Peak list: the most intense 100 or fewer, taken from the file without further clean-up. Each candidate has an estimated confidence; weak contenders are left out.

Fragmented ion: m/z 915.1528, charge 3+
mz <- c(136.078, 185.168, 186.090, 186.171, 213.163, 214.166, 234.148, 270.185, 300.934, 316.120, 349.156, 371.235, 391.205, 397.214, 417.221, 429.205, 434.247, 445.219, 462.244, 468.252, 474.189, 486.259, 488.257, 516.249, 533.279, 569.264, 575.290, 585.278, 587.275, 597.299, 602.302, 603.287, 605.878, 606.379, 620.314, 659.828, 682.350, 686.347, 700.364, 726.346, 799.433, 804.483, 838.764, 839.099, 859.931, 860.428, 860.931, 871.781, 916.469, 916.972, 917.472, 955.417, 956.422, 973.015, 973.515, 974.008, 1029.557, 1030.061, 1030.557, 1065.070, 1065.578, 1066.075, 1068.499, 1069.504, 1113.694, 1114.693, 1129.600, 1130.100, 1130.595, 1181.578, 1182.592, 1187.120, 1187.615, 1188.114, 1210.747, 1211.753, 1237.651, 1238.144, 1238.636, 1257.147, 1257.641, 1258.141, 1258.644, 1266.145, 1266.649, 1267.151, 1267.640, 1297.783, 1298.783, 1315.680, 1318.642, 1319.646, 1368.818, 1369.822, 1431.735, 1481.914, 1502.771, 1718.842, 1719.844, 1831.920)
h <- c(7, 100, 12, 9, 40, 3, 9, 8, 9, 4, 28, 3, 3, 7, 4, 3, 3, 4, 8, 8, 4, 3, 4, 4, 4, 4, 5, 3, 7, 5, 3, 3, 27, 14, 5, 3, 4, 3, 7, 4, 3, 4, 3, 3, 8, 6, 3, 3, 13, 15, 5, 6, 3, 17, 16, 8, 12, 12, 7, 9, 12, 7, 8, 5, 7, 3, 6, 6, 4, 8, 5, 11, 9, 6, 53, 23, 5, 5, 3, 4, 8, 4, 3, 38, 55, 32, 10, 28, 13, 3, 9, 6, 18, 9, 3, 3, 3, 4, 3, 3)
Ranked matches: {"LVGTDEALILSEALHLLNDEEAYSK": "confident"}
Modifications: none
Elemental formula: C121H195N29O43
Monoisotopic mass: 2742.3964 Da
Error: +14.6 ppm
Intensity explained: 60%
Precursor neutral mass: 2742.437 Da
Fragment annotation: 185.168: a2, 1266.649: y23²⁺ M+1, 213.163: b2, 1266.145: y23²⁺, 1267.151: y23²⁺ M+2, 973.015: y17²⁺, 973.515: y17²⁺ M+1, 1029.557: y18²⁺, 1065.578: y19²⁺ M+1, 1030.061: y18²⁺ M+1, 1187.120: y21²⁺, 1187.615: y21²⁺ M+1, 1318.642: y11, 234.148: y2, 186.171: a2 M+1, 1065.070: y19²⁺, 1068.499: y9, 974.008: y17²⁺ M+2, 859.931: y15²⁺, 1181.578: y10, 270.185: b3, 1257.641: y23-NH3²⁺, 468.252: y4, 397.214: y3, 1066.075: y19²⁺ M+2, 136.078: imm. Y, 1030.557: y18²⁺ M+2, 860.428: y15²⁺ M+1, 1188.114: y21²⁺ M+2, 1319.646: y11 M+1, 955.417: y8, 1130.100: y20²⁺ M+1, 1129.600: y20²⁺, 597.299: y5, 1182.592: y10 M+1, 1069.504: y9 M+1, 1257.147: y23-H2O²⁺, 316.120: int DEA, 1258.141: y23-NH3²⁺ M+1, 726.346: y6, 1130.595: y20²⁺ M+2, 1718.842: y15, 214.166: b2 M+1, 659.828: y11²⁺, 799.433: b8, 1502.771: y13, 1831.920: y16, 486.259: b5, 429.205: int DEAL, 371.235: b4, 686.347: b7, 1431.735: y12, 860.931: y15²⁺ M+2, 956.422: y8 M+1, 1719.844: y15 M+1, 1258.644: y23-NH3²⁺ M+2, 1315.680: y24²⁺

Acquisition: Digestion: trypsin. MS instrument: Q Exactive HF-X | fragmentation: HCD.